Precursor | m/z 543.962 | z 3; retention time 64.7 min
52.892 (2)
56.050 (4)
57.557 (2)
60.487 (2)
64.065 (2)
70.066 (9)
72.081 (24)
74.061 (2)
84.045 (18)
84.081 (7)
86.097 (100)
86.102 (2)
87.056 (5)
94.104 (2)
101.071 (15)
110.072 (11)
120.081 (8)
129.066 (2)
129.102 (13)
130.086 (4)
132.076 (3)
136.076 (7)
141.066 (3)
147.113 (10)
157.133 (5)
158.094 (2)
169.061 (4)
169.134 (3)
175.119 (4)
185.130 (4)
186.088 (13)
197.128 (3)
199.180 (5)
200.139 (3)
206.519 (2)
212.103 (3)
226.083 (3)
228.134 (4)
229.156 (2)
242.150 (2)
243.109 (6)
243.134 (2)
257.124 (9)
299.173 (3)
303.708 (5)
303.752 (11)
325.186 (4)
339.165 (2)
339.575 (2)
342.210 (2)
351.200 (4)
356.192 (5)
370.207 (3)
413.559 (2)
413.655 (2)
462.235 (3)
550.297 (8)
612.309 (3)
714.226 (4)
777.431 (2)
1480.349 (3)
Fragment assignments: y1 147.113, y1^2 74.061, y3 351.200, y5 550.297, y7 777.431, b2 186.088, b3 257.124, b4 370.207, b6 612.309, y1-H2O 129.102, y1-NH3 130.086, y4-NH3 462.235, b2-NH3 169.061, a2 158.094, internal AL-CO 157.133, internal AL 185.130, internal LN-CO 200.139, internal LN 228.134, internal QL 242.150, internal NQ 243.109, internal NAL 299.173, internal LNQ 356.192, imm(Q-NH3) 84.045, imm(K-NH3) 84.081, imm(L/I) 86.097, imm(N) 87.056, imm(Q) 101.071, imm(F) 120.081
What it could be:
1. ANALNQLQNLAQGFK	very strong, 99%
Modified residues: none
Calculated mass: 1628.8635 Da
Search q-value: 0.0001
Protein match: Cell surface protein (FTRO_0010670, A0A3F3GY07)
Position in protein: 1162-1176
Precursor neutral mass: 1628.864 Da
Order not shown by the fragments: A1-N2, N5-Q6, L7-Q8, N9-L10, A11-Q12, G13-F14

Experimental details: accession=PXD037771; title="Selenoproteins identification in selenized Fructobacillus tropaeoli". Origin (species): Fructobacillus tropaeoli. The digestion used trypsin. Fragmentation by HCD; spectra measured on Q Exactive HF.